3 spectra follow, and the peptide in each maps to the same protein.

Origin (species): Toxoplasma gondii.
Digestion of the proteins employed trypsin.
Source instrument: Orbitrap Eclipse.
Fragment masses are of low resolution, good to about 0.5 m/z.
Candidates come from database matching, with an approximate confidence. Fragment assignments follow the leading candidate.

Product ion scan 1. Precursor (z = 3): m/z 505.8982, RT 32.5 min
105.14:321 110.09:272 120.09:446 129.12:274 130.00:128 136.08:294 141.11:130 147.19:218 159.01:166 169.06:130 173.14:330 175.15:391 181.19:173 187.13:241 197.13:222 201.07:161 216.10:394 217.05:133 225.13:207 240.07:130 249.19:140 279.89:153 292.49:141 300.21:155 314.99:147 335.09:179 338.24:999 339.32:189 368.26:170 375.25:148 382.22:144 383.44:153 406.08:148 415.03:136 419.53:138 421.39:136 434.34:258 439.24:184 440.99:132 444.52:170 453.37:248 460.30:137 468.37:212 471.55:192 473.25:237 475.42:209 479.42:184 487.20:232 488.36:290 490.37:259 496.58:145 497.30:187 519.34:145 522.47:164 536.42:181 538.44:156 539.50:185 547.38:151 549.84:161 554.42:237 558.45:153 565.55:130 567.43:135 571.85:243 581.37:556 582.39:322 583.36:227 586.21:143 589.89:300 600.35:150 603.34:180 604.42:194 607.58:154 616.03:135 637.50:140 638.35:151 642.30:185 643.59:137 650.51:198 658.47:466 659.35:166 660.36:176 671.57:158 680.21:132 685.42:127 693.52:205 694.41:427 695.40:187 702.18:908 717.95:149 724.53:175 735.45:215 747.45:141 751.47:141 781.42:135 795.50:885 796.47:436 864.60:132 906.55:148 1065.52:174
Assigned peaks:
| m/z | ion |
|---|---|
| 175.15 | y1 +R |
| 453.37 | y3 +DY |
| 600.35 | y4 +F |
| 747.45 | y5 +F |
| 658.47 | y9^2 |
| 702.18 | y10^2 +S |
| 201.07 | b2 +LS |
| 671.57 | b10^2 |
| 173.14 | a2 |
| 338.24 | y2 or b3 |
| 589.89 | y8^2 or b9^2 |
| 110.09 | immonium H |
| 120.09 | immonium F |
| 136.08 | immonium Y |
Possible sequences:
1) LSHRDC[Carbamidomethyl]FFDYR: very strong

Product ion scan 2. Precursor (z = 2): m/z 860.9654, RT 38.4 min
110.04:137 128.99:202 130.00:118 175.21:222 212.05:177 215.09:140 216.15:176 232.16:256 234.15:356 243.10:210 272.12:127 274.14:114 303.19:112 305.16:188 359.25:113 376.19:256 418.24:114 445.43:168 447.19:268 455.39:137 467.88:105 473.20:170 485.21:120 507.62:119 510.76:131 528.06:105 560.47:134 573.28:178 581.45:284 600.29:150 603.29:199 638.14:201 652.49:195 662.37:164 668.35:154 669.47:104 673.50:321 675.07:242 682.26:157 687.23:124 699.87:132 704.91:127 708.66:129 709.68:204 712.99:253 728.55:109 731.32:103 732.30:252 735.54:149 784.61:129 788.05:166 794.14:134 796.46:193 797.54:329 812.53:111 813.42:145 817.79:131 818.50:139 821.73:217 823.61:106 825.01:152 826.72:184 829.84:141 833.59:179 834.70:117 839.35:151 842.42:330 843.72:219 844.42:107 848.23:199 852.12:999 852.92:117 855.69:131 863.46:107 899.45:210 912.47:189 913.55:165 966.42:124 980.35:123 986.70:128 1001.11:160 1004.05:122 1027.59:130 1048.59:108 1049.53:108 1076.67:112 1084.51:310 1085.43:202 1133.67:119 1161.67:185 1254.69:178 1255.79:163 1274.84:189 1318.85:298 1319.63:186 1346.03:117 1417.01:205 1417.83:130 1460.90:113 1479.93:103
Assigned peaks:
| m/z | ion |
|---|---|
| 234.15 | y2 +SK |
| 305.16 | y3 +A |
| 376.19 | y4 +A |
| 447.19 | y5 +A |
| 560.47 | y6 +L |
| 673.50 | y7 +L |
| 796.46 | y14^2 |
| 1048.59 | b8 |
| 1161.67 | b9 +L |
| 1274.84 | b10 +L |
| 216.15 | y2-H2O |
| 473.20 | a4 |
| 359.25 | a3 or y4-NH3 |
| 852.12 | parent-H2O^2 |
Possible sequences:
1) EKENRDYILLAAASK: very strong

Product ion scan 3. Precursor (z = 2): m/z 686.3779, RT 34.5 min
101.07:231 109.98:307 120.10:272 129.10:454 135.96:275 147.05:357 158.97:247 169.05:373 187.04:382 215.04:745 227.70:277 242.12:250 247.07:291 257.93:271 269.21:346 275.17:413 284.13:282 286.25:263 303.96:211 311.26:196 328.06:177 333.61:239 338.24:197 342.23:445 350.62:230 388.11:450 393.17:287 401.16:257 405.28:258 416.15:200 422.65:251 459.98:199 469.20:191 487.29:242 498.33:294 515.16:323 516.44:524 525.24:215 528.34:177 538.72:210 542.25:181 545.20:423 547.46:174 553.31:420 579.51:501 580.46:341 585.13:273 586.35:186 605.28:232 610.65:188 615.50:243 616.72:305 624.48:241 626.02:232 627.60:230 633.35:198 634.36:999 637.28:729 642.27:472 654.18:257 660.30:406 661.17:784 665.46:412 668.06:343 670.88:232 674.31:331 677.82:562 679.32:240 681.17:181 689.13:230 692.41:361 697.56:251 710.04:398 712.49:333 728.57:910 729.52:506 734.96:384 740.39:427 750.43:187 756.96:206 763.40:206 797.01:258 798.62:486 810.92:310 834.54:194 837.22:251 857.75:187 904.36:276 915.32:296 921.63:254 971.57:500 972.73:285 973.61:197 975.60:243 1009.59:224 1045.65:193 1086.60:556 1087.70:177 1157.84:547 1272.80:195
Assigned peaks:
| m/z | ion |
|---|---|
| 147.05 | y1 +K |
| 275.17 | y2 +K |
| 388.11 | y3 +L |
| 516.44 | y4 +Q |
| 615.50 | y5 +V |
| 728.57 | y6 +L |
| 971.57 | y8 +NE |
| 1086.60 | y9 +D |
| 1157.84 | y10 +A |
| 579.51 | y10^2 |
| 1272.80 | y11 +D |
| 215.04 | b2 +VD |
| 286.25 | b3 +A |
| 401.16 | b4 +D |
| 515.16 | b5 +N |
| 129.10 | y1-H2O |
| 187.04 | a2 |
| 487.29 | a5 |
| 498.33 | y4-H2O or b5-NH3 |
| 729.52 | y6 isotope |
| 972.73 | y8 isotope |
| 1087.70 | y9 isotope |
Possible sequences:
1) VDADNELVQLKK: very strong

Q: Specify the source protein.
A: Myosin F (TGME49_278870, A0A125YRU2).